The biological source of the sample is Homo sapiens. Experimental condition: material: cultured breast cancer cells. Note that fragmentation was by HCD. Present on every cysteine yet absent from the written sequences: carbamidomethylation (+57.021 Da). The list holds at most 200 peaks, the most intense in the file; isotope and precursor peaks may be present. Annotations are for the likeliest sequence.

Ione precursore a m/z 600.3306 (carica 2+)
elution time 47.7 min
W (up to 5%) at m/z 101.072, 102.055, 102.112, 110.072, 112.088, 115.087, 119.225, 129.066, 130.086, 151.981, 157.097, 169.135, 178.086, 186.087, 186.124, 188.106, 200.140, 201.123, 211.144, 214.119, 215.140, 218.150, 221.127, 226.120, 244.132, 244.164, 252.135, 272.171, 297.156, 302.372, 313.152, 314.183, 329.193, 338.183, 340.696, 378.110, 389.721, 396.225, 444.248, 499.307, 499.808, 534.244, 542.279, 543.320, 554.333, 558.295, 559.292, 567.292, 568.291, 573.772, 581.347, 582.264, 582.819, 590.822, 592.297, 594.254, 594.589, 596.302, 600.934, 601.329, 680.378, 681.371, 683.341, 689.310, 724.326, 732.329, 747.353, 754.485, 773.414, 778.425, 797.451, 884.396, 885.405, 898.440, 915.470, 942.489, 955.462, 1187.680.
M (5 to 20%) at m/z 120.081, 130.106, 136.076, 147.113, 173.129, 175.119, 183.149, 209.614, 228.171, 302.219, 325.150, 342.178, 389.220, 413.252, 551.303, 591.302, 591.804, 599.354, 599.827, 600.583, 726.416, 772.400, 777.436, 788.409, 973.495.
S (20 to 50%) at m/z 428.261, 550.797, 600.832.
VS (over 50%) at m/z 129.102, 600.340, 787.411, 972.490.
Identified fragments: 175.12: y1 +R, 272.17: y2 +P, 329.19: y3 +G, 428.26: y4 +V, 787.41: y7 +PFD, 915.47: y8 +Q, 972.49: y9 +G, 550.80: y10++ +K, 228.17: b2 +VK, 413.25: b4 +GQ, 772.40: b7 +PFD, 898.44: y8-NH3, 955.46: y9-NH3, 542.28: y10-NH3++, 211.14: b2-NH3, 396.23: b4-NH3, 129.10: internal-VG-CO, 157.10: internal-VG, 186.09: internal-GQ, 186.12: internal-KG, 226.12: internal-QP, 314.18: internal-KGQ, 101.07: Q immonium, 112.09: R-NH3 immonium, 120.08: F immonium, 130.11: internal-VG-CO 13C, 551.30: y10++ 13C, 788.41: y7 13C, 973.50: y9 13C
Peptide call: VKGQPFDVGPR
Reliability: confident, 99%
Next best: none in contention
Modifications: none
Chemical formula: C54H86N16O15
Bonds covered: 8 of 10
Source protein: Mitogen-activated protein kinase 3 (MAPK3, P27361)
Protein's organism: Homo sapiens
Precursor neutral mass: 1198.647 Da